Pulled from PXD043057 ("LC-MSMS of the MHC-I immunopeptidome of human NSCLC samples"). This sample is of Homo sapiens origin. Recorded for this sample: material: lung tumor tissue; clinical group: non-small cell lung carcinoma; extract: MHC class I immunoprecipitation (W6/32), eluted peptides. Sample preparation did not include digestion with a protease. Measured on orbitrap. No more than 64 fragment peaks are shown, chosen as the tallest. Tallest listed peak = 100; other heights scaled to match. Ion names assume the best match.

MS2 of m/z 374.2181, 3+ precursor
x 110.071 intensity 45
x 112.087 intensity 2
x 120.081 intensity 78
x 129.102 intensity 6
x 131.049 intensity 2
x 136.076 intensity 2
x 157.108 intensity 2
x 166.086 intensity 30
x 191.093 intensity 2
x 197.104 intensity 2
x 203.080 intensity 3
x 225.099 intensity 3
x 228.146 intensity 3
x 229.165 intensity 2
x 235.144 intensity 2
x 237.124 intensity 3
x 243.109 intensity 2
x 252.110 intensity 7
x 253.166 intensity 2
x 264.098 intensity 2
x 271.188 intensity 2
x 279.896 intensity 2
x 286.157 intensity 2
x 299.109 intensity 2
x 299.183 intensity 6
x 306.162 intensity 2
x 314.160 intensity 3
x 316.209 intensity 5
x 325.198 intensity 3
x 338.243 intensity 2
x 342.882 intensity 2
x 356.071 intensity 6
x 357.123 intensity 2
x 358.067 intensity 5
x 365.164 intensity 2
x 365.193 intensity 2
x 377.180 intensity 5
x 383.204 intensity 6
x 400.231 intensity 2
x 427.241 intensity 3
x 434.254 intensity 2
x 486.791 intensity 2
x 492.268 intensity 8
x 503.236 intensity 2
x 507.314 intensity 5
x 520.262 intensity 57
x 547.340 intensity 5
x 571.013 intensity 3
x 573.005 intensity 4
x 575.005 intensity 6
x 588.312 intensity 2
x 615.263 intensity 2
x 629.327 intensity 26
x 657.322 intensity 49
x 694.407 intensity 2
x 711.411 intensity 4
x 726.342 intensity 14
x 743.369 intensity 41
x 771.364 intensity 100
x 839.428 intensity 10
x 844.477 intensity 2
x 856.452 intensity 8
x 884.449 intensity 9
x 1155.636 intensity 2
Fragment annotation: 434.254 [y3+ +RKM] | 547.340 [y4+ +L] | 694.407 [y5+ +F] | 228.146 [b2+ +RA] | 299.183 [b3+ +A] | 427.241 [b4+ +Q] | 271.188 [a3+] | 112.087 [R-NH3 immonium] | 120.081 [F immonium]
Putative IDs:
1) RAAQFLRKM [firm, 99%]
Molecular formula: C49H85N17O11S | Theoretical neutral mass: 1119.6335 Da | Precursor error: -0.9 ppm | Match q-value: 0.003 | Neutral mass: 1119.632 Da
Likely co-fragmented peptide: RPEHHNLAF, 3+, precursor 374.19. Ions: 166.086 [y1+] | 237.124 [y2+] | 383.204 [b3+] | 520.262 [b4+] | 657.322 [b5+] | 771.364 [b6+] | 884.449 [b7+]